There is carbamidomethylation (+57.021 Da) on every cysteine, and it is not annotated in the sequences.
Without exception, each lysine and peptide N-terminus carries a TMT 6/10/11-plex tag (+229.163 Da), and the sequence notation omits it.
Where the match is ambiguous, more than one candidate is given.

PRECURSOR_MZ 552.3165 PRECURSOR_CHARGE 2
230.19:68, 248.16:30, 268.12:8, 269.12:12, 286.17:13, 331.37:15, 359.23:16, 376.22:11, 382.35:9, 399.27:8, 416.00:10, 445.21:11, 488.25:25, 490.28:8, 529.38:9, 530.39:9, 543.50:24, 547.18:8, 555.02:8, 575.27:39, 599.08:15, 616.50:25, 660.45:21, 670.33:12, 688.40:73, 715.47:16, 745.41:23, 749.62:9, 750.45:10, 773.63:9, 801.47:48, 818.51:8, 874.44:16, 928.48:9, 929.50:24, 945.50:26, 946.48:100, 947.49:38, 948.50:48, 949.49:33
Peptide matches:
#1 EESLLQR	95%
Modified residues: only the fixed ones
Theoretical neutral mass: 1102.6185 Da
Mass error: -0.1 ppm
Bond coverage: 6 of 6
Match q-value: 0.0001
Observed mass: 1102.618 Da
Residues whose order the peaks leave open: none
Annotated peaks:
y2-NH3	286.17
a1	331.37
b1	359.23
y3-NH3	399.27
b2	488.25
y4	529.38
p-H2O++	543.50
b3	575.27
y5	616.50
b4-H2O	670.33
b4	688.40
y6	745.41
b5	801.47
b6	929.50

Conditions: The biological source of the sample is Mus musculus. Mice were treated with chemotherapy (doxorubicin, cyclophosphamide and paclitaxel) to relate intestinal inflammation, gut microbiome changes and cognitive changes. Proteins were quantified in one TMT multiplex combining treated and control samples, split into basic-pH super-fractions. The protease used was trypsin. The instrument was Orbitrap Eclipse. Fragments were measured at unit resolution, so match them within 0.5 m/z.